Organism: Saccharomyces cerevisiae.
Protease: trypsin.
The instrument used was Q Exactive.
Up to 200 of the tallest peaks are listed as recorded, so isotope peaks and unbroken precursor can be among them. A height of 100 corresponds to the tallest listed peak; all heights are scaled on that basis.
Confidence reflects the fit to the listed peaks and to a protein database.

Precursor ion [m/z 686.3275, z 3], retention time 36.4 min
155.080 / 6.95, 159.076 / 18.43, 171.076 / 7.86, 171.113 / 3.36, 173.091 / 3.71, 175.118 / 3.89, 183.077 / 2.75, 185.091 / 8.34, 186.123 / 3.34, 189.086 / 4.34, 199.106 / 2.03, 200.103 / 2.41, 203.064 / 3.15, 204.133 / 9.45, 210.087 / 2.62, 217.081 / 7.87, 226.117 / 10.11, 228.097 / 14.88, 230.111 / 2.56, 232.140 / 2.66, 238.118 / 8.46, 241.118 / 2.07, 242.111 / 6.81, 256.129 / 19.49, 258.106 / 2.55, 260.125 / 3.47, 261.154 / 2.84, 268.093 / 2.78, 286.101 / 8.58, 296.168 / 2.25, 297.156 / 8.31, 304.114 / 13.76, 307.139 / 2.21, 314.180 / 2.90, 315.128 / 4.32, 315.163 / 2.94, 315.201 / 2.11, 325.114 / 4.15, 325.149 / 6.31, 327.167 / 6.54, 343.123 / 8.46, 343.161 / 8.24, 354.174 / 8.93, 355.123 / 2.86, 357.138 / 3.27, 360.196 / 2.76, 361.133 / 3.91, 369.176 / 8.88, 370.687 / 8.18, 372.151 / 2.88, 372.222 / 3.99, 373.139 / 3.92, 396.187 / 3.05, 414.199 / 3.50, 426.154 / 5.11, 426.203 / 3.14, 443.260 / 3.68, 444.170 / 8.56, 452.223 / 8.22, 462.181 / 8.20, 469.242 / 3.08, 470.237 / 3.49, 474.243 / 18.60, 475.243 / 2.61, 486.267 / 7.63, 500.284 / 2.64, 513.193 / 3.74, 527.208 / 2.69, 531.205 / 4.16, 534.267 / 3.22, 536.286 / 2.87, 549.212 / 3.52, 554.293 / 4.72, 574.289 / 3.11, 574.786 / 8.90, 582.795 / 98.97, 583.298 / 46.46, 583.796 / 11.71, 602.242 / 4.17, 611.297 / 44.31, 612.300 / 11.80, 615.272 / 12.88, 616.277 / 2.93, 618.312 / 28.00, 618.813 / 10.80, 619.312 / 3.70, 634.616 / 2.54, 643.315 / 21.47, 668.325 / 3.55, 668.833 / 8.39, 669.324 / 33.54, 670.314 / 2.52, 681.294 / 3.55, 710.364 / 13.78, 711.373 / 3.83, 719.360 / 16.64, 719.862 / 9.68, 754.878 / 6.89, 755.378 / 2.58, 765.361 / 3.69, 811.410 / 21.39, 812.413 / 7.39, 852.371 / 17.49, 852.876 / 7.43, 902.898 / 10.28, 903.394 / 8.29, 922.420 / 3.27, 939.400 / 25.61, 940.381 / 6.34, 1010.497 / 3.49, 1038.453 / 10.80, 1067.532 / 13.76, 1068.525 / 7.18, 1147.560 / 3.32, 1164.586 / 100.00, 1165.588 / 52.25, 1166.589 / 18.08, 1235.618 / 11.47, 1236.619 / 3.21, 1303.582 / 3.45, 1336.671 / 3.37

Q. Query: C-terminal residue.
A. R, arginine.

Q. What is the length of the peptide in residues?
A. 21 residues in total.

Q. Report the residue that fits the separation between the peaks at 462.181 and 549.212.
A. Between the peaks lies a gap of 87.031, matching serine (S), for which the residue mass is 87.032.

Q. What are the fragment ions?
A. internal-PG 155.080 | b2 159.076 | internal-TS-H2O 171.076 | internal-AT 173.091 | y1 175.118 | internal-TS 189.086 | internal-AQ 200.103 | internal-SD 203.064 | internal-DT 217.081 | internal-APG 226.117 | b3-H2O 228.097 | internal-QT 230.111 | y2 232.140 | internal-TSA-H2O 242.111 | internal-TSA 260.125 | internal-TSD-H2O 286.101 | internal-APGA 297.156 | internal-TSD 304.114 | internal-TAPG 327.167 | b4-H2O 343.123 | internal-PGAQ 354.174 | y3 360.196 | b4 361.133 | b5-H2O 444.170 | internal-TVHN 452.223 | b5 462.181 | y8++ 470.237 | y4 474.243 | y4 iso1 475.243 | b6-H2O 531.205 | y10++ 534.267 | b6 549.212 | internal-PGAQTV 554.293 | y11-NH3++ 574.289 | y11++ 582.795 | y11++ iso1 583.298 | y11++ iso2 583.796 | b7-H2O 602.242 | y5 611.297 | y5 iso1 612.300 | y12++ 618.312 | y12++ iso1 618.813 | y12++ iso2 619.312 | y13++ 668.833 | y6 710.364 | y6 iso1 711.373 | y14++ 719.360 | y14++ iso1 719.862 | y15++ 754.878 | y15++ iso1 755.378 | y7 811.410 | y7 iso1 812.413 | y9 1010.497 | y10 1067.532 | y11-NH3 1147.560 | y11 1164.586 | y11 iso1 1165.588 | y11 iso2 1166.589 | y12 1235.618 | y12 iso1 1236.619 | y13 1336.671

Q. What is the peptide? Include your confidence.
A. GTSDTSATTAPGAQTVHNQGR (0.99)

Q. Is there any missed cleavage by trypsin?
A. No, none.

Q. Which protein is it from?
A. Protein SAN1 (SAN1, P22470), residues 471 to 491.